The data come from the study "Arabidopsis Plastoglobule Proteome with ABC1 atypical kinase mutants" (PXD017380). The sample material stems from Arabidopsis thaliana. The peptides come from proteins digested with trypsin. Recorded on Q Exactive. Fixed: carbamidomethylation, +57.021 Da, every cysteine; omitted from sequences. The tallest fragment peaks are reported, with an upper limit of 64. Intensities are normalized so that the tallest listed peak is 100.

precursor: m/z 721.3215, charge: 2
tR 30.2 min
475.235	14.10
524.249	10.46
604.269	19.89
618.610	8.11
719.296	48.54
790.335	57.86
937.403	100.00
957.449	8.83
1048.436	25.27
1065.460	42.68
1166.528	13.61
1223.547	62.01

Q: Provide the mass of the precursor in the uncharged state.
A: With 1.00728 as the proton mass, (m/z − 1.00728) × 2 = 1440.628 Da.

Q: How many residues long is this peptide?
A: Peptide length = 13 residues.

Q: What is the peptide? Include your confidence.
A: AFGTQFADENGER
How sure: 99%

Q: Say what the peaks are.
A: y5 604.269; y6 719.296; y7 790.335; y8 937.403; y9-NH3 1048.436; y9 1065.460; y11 1223.547

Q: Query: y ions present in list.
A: y5, y6, y7, y8, y9 and y11.

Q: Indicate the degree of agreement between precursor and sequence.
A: Using the theoretical m/z of 721.3208, one obtains an error of +1.0 ppm.

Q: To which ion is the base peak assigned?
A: That's y8 at m/z 937.403, in other words the last 8 residues (FADENGER), charge 1+.